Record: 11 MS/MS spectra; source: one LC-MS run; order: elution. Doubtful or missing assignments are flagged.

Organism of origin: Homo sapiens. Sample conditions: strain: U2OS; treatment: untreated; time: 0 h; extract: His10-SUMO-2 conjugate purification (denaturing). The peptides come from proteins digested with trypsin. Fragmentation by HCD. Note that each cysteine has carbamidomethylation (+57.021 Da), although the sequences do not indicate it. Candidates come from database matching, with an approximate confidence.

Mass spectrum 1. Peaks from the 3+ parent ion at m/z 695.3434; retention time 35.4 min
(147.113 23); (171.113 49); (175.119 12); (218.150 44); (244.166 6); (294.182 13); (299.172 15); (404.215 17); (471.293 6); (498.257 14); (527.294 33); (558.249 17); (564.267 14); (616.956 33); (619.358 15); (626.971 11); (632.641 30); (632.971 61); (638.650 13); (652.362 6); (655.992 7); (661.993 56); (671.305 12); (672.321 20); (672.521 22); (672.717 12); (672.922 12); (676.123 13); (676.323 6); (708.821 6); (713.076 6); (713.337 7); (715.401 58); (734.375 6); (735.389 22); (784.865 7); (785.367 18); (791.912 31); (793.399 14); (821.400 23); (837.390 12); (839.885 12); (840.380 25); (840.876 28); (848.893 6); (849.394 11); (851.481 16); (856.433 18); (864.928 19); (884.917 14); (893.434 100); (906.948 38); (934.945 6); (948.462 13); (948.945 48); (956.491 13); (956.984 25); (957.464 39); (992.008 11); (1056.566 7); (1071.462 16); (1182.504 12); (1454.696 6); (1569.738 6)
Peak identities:
ion	m/z
y1 +K	147.113
y2 +A	218.150
y4 +AD	404.215
y7 +PTL	715.401
y13++	735.389
y15++ +GD	821.400
y16++ +S	864.928
y17++ +G	893.434
y18++ +Q	957.464
b2 +AV	171.113
b3 +Q	299.172
y17-NH3++	884.917
y18-H2O++	948.462
y18-NH3++	948.945
int. PTLAD	498.257
Sequences that fit:
1) AVQGSGDTSRHCLPTLADAK, probability 90%
Calculated monoisotopic mass: 2083.0117 Da

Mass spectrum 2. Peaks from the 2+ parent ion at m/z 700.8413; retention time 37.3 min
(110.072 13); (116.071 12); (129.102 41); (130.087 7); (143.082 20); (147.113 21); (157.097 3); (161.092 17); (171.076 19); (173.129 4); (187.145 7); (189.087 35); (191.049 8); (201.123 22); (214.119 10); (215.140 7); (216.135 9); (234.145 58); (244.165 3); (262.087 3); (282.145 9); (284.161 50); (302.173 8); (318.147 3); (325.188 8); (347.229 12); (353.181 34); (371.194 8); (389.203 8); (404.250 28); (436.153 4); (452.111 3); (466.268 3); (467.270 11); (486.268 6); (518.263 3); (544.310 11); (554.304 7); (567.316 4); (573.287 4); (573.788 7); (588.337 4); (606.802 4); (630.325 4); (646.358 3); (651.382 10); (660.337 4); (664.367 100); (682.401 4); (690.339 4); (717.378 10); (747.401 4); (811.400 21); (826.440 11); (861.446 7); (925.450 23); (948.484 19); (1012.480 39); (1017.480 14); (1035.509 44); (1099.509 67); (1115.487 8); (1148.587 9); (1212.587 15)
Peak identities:
ion	m/z
y1 +K	147.113
y2 +S	234.145
y3 +L	347.229
y4 +G	404.250
y5 +Y	567.316
y6 +P	664.367
y7 +M(+15.99)	811.400
y8 +N	925.450
y9 +S	1012.480
y10 +S	1099.509
y11 +L	1212.587
y11++	606.802
b2 +ST	189.087
b3 +L	302.173
b4 +S	389.203
y1-H2O	129.102
y1-NH3	130.087
y2-H2O	216.135
y6-H2O	646.358
y7-CH4SO	747.401
y8-CH4SO	861.446
y9-CH4SO	948.484
y10-CH4SO	1035.509
y11-CH4SO	1148.587
b2-H2O	171.076
b3-H2O	284.161
b4-H2O	371.194
a2	161.092
int. LS-CO	173.129
int. TL-CO	187.145
int. LS	201.123
int. TL	215.140
int. NM(+15.99)	262.087
int. PYG	318.147
int. SSNM(+15.99)	436.153
int. PYGLS	518.263
Sequences that fit:
1) STLSSNM(+15.99)PYGLSK, probability 99%
Calculated monoisotopic mass: 1399.6653 Da

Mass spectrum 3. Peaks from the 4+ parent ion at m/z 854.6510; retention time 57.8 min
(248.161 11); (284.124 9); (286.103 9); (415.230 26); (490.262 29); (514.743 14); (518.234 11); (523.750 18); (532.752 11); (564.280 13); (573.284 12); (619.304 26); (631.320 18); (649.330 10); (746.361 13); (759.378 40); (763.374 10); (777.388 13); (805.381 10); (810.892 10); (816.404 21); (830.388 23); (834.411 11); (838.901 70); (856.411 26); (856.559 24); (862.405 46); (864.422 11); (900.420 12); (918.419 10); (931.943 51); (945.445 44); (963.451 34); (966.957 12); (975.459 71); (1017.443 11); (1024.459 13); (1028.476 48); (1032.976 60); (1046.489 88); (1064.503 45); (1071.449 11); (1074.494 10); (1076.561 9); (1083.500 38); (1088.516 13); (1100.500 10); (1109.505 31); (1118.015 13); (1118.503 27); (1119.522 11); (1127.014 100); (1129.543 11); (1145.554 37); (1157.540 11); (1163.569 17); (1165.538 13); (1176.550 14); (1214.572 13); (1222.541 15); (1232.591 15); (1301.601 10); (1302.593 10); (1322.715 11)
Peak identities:
ion	m/z
y2 +TK	248.161
y4 +NQ	490.262
y5 +E	619.304
y6 +W	805.381
y7 +G	862.405
y11	1222.541
y13++ +RL	746.361
y15++ +GQ	838.901
y16++ +W	931.943
y17++ +S	975.459
y18++ +D	1032.976
y19++ +T	1083.500
y20++ +S	1127.014
y21++ +V	1176.550
b6	649.330
b7 +Q	777.388
b8 +G	834.411
b9 +E	963.451
b10 +T	1064.503
b10++	532.752
b11 +V	1163.569
y15-NH3++	830.388
y17-NH3++	966.957
y18-NH3++	1024.459
y19-H2O++	1074.494
y20-H2O++	1118.015
y20-NH3++	1118.503
b3-H2O	284.124
b5-H2O	518.234
b6-H2O	631.320
b7-H2O	759.378
b8-H2O	816.404
b9-H2O	945.445
b10-H2O	1046.489
b10-H2O++	523.750
b11-H2O	1145.554
b11-H2O++	573.284
b12-H2O	1232.591
b20-H2O++	1088.516
Sequences that fit:
1) EATPHLQGETVSTDSWGQRLGSSEGWENQTK, probability 99%
Calculated monoisotopic mass: 3414.5713 Da

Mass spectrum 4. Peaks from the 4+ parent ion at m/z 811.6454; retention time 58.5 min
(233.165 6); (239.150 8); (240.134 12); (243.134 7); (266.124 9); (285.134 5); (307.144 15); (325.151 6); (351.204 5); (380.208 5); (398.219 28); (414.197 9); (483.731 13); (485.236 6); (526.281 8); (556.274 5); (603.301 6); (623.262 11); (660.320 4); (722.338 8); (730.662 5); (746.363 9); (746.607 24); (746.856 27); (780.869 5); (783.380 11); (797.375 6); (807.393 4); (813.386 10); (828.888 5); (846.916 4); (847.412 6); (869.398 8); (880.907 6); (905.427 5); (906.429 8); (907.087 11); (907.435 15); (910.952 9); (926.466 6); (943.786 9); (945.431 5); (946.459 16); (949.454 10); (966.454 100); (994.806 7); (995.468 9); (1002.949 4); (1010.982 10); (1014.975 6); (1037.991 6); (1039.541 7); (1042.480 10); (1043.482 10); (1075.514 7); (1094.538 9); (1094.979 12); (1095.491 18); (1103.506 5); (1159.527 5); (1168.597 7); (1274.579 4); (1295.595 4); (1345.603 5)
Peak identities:
ion	m/z
y2 +CK	307.144
y5 +CGV	623.262
y6 +V	722.338
y7 +F	869.398
y8 +P	966.454
y8++	483.731
y9 +K	1094.538
y15++	905.427
y17++ +HQ	1037.991
y23+++	906.429
y25+++ +HQ	994.806
b3 +IFH	398.219
b4 +Q	526.281
b7 +ATD	813.386
b8 +L	926.466
b9 +L	1039.541
b10 +E	1168.597
b13++ +HQC	797.375
b14++ +V	846.916
b15++ +Q	910.952
b16++ +A	946.459
b17++ +E	1010.982
y10-NH3++	603.301
b3-H2O	380.208
a2	233.165
int. LE	243.134
int. HQ	266.124
int. FH	285.134
int. PFVCGV	660.320
b14++ 13C	847.412
Sequences that fit:
1) IFHQATDLLEHQCVQAEQKPFVCGVCK via the M+1 peak, probability 90%
Calculated monoisotopic mass: 3241.5471 Da

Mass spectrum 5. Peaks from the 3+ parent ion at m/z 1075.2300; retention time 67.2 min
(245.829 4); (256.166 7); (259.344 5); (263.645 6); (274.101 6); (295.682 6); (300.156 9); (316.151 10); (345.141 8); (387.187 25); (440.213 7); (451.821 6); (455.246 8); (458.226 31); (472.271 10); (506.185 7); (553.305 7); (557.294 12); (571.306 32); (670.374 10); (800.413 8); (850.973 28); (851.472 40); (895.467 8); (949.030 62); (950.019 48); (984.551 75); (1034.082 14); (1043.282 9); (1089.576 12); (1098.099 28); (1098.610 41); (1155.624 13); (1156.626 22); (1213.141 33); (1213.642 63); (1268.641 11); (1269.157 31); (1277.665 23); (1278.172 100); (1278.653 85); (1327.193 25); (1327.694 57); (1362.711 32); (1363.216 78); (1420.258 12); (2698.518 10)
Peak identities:
ion	m/z
y11	1277.665
y15++	850.973
y17++ +PV	949.030
y18++ +A	984.551
y19++ +V	1034.082
y20++ +Q	1098.099
y21++ +D	1155.624
y22++ +D	1213.141
y24++ +VE	1327.193
y25++ +A	1362.711
b3 +LSD	316.151
b4 +A	387.187
b6 +LA	571.306
b7 +V	670.374
y23-H2O++	1268.641
y23-NH3++	1269.157
b6-H2O	553.305
int. ALA	256.166
int. SDA	274.101
int. DAL	300.156
y15++ 13C	851.472
y20++ 13C	1098.610
y22++ 13C	1213.642
y24++ 13C	1327.694
y25++ 13C	1363.216
Sequences that fit:
1) LSDALAVEDDQVAPVPLNVVETSSSVRERK, probability 90%
Calculated monoisotopic mass: 3222.6732 Da

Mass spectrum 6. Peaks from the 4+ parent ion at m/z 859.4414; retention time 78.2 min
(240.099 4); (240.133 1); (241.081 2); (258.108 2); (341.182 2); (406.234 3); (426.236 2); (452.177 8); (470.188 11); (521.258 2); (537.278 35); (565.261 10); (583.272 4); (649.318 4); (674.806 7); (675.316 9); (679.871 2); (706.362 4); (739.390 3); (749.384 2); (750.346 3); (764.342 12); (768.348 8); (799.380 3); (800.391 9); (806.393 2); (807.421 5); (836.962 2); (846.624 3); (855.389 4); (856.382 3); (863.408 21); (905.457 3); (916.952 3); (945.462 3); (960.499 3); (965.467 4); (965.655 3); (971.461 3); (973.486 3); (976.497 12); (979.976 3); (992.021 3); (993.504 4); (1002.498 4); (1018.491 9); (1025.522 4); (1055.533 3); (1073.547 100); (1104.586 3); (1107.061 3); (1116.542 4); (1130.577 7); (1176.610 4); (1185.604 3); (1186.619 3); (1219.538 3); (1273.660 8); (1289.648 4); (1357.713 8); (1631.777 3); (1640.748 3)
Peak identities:
ion	m/z
y4	406.234
y5 +D	521.258
y6 +Q	649.318
y7 +D	764.342
y8 +V	863.408
y9 +L	976.497
y10 +P	1073.547
y10++	537.278
y11 +L	1186.619
y12 +S	1273.660
b2 +EQ	258.108
b18++	945.462
y10-H2O	1055.533
b2-H2O	240.099
b2-NH3	241.081
b4-H2O	470.188
b5-H2O	583.272
b7-H2O	768.348
b8-H2O	855.389
b8-NH3	856.382
b19-H2O++	979.976
int. SPIQ	426.236
Sequences that fit:
1) EQETINASPIQQGGHSVISAISLPLVDQDGTTK via the M+1 peak, probability 45%
2) EQETINASPIQ(+0.98)QGGHSVISAISLPLVDQDGTTK, probability 20%
3) EQETINASPIQQ(+0.98)GGHSVISAISLPLVDQDGTTK, probability 20%

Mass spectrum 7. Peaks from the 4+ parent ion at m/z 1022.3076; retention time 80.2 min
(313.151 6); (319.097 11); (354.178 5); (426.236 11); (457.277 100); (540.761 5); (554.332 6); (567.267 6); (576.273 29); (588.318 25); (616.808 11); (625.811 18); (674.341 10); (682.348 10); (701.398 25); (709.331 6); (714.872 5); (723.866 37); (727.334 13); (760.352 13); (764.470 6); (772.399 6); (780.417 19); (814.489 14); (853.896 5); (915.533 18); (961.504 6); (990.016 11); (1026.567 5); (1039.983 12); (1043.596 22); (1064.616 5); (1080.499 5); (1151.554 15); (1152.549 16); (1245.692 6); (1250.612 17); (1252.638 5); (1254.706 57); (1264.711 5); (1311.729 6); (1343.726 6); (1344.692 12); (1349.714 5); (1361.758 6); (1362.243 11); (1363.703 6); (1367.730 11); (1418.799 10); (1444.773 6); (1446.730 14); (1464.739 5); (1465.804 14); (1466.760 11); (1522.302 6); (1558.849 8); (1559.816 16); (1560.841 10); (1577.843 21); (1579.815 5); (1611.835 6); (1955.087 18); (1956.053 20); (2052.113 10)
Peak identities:
ion	m/z
y4	457.277
y5 +M	588.318
y6 +L	701.398
y7 +I	814.489
y8 +T	915.533
y9 +Q	1043.596
y13	1343.726
y14 +T	1444.773
y15 +N	1558.849
y19	1955.087
y24++	1254.706
y26++ +TI	1361.758
b7	727.334
b10 +PQQ	1080.499
b10++	540.761
b11 +A	1151.554
b11++	576.273
b12 +V	1250.612
b12++	625.811
b13 +L	1363.703
b13++	682.348
b14 +T	1464.739
b15 +I	1577.843
y9-NH3	1026.567
y24-H2O++	1245.692
b7-H2O	709.331
b11-H2O++	567.267
b12-H2O++	616.808
b14-H2O	1446.730
b14-H2O++	723.866
b15-H2O	1559.816
b15-H2O++	780.417
int. SPQ	313.151
int. PQQ	354.178
int. IPSQ	426.236
int. PSQLK	554.332
b11 13C	1152.549
Sequences that fit:
1) IHSSQSSPQQAVLTIPSQLKPLSVNTSGGVQTILMPVNK via the M+1 peak, probability 70%
2) IHSSQSSPQQAVLTIPSQLKPLSVN(+0.98)TSGGVQTILMPVNK, probability 15%
3) IHSSQSSPQQAVLTIPSQ(+0.98)LKPLSVNTSGGVQTILMPVNK, probability 5%

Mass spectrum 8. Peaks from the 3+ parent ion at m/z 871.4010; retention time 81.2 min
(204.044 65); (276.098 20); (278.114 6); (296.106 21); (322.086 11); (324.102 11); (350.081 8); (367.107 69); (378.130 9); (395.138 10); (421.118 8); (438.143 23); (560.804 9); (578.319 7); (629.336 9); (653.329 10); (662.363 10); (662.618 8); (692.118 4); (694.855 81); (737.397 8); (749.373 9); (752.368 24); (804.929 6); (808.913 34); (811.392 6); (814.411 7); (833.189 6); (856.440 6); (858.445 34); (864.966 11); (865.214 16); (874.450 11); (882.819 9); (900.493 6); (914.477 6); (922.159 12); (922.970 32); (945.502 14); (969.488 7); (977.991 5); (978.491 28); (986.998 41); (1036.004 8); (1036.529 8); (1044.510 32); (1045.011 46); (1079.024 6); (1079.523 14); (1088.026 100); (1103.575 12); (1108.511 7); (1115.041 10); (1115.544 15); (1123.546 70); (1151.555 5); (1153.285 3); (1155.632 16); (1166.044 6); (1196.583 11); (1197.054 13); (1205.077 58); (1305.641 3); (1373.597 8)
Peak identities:
ion	m/z
y9++	560.804
y10++ +H	629.336
y11++ +M	694.855
y12++ +D	752.368
y13++ +L	808.913
y14++ +V	858.445
y15++ +E	922.970
y16++ +Q	986.998
y17++ +D	1044.510
y18++ +S	1088.026
y19++ +A	1123.546
y20++ +Y	1205.077
b1 +(+43.01)-C	204.044
b2 +Y	367.107
b3 +A	438.143
y9-NH3	1103.575
y16-H2O++	977.991
y16-NH3++	978.491
y17-NH3++	1036.004
y18-H2O++	1079.024
y19-NH3++	1115.041
y17++ 13C	1045.011
y18-H2O++ 13C	1079.523
y19-NH3++ 13C	1115.544
Sequences that fit:
1) (+43.01)-CYASDQEVLDMHGFLRQALCR, probability 99%
Calculated monoisotopic mass: 2611.1730 Da
Probably mixed in: DDFLDDPGLRNDTRNM(+15.99)PVQLPLAHSGWLFK (4+), giving b3 378.130, y6 737.397, y10 1155.632, b12 1373.597

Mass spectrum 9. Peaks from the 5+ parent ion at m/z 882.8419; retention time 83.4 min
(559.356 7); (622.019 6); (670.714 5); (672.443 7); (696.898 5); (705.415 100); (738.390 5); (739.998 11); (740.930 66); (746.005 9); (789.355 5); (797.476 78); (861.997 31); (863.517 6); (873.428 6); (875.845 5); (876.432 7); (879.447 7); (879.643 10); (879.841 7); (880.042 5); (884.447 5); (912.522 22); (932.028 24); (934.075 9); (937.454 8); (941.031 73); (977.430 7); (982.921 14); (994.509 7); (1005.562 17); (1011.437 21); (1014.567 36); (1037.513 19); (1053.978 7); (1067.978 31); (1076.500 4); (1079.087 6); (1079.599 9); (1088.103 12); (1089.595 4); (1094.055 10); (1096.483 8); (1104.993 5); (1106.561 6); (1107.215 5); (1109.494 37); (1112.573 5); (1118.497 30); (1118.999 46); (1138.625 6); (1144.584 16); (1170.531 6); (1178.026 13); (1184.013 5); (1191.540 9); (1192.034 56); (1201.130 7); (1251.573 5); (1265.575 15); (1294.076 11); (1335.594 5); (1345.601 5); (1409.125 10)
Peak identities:
ion	m/z
y5	559.356
y6 +L	672.443
y12++	705.415
y13++ +A	740.930
y14++ +L	797.476
y15++ +E	861.997
y16++ +T	912.522
y17++ +G	941.031
y18++ +F	1014.567
y19++ +F	1088.103
y20++ +T	1138.625
b9	977.430
b10 +V	1076.500
b17++	982.921
b18++ +G	1011.437
b19++ +L	1067.978
b20++ +T	1118.497
b20+++	746.005
b21++ +F	1192.034
b22++ +F	1265.575
b23++ +G	1294.076
b25++ +TE	1409.125
y12-NH3++	696.898
y17-H2O++	932.028
y18-H2O++	1005.562
y19-H2O++	1079.087
y19-NH3++	1079.599
b20-H2O++	1109.494
b24-H2O++	1335.594
prec-NH3^5	879.447
int. PVRQQE	738.390
prec-NH3^5 13C	879.643
prec-NH3^5 13C2	879.841
prec-NH3^5 13C3	880.042
b20++ 13C	1118.999
Sequences that fit:
1) YRAPQGCSGVDECARQEGLTFFGTELAPVRQQELASLLR, probability 90%
Calculated monoisotopic mass: 4409.1645 Da

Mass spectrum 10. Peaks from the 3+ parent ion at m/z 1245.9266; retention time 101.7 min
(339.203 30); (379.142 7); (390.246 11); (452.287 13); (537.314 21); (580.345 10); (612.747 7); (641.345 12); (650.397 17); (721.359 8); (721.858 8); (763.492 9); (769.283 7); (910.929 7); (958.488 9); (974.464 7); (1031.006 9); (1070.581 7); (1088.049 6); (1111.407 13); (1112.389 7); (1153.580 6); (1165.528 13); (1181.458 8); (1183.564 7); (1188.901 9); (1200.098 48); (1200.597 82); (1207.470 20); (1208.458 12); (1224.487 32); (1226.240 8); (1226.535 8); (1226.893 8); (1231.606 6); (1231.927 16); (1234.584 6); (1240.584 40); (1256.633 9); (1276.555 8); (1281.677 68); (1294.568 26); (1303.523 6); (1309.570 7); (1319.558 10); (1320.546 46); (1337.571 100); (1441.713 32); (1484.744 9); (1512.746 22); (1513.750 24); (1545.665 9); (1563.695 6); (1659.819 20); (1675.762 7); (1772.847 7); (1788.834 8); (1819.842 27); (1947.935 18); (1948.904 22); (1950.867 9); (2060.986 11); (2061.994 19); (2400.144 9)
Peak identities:
ion	m/z
y3 +SRK	390.246
y4 +F	537.314
y5 +L	650.397
y6 +L	763.492
y8 +CF	1070.581
y10 +PN	1281.677
y10++	641.345
y11 +C	1441.713
y11++	721.359
y12 +A	1512.746
y13 +F	1659.819
y14 +C	1819.842
y15++ +Q	974.464
y16 +I	2060.986
y16++	1031.006
y19++ +PQI	1200.098
y20++ +L	1256.633
b7	769.283
b10 +NNN	1111.407
b11 +L	1224.487
b11++	612.747
b12 +L	1337.571
b15 +PQI	1675.762
b16 +I	1788.834
b22++	1276.555
b11-NH3	1207.470
b12-H2O	1319.558
b12-NH3	1320.546
b14-NH3	1545.665
a12	1309.570
int. LPQ	339.203
int. CFA	379.142
int. LLPQ	452.287
int. PQIIQ	580.345
y11++ 13C	721.858
y19++ 13C	1200.597
y12 13C	1513.750
y16 13C	2061.994
Sequences that fit:
1) (+43.01)-EATDDGHNNNLLPQIIQCFACPNCFLLFSRK, probability 99%
Calculated monoisotopic mass: 3734.7392 Da

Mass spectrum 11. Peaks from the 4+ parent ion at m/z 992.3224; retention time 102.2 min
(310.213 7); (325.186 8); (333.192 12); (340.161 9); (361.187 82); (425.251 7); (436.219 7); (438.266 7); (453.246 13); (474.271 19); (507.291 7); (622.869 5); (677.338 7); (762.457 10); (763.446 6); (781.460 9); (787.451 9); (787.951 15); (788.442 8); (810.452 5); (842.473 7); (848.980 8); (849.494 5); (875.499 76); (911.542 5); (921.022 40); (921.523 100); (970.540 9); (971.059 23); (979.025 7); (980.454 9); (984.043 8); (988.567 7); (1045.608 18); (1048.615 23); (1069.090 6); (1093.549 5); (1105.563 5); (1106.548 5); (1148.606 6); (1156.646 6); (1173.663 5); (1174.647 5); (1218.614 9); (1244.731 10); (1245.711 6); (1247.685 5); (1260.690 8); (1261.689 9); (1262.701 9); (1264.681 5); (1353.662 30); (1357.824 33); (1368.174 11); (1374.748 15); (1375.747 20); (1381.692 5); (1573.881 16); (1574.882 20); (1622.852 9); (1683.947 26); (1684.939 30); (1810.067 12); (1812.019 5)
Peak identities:
ion	m/z
y4	507.291
y8	875.499
y9 +I	988.567
y10 +G	1045.608
y11 +Q	1173.663
y12 +S	1260.690
y13 +N	1374.748
y16 +PLV	1683.947
y16++	842.473
b3 +(+43.01)-GFL	361.187
b4 +I	474.271
b8	911.542
y11-NH3	1156.646
a3	333.192
int. LPV	310.213
int. PLN	325.186
int. PGNA	340.161
int. PGNAL	453.246
y12 13C	1261.689
y12 13C2	1262.701
y13 13C	1375.747
y16 13C	1684.939
Sequences that fit:
1) (+43.01)-GFLIPLNITNKPGLPVIPGNALPLVNSQGIPASLFVNK, probability 90%
Calculated monoisotopic mass: 3965.2506 Da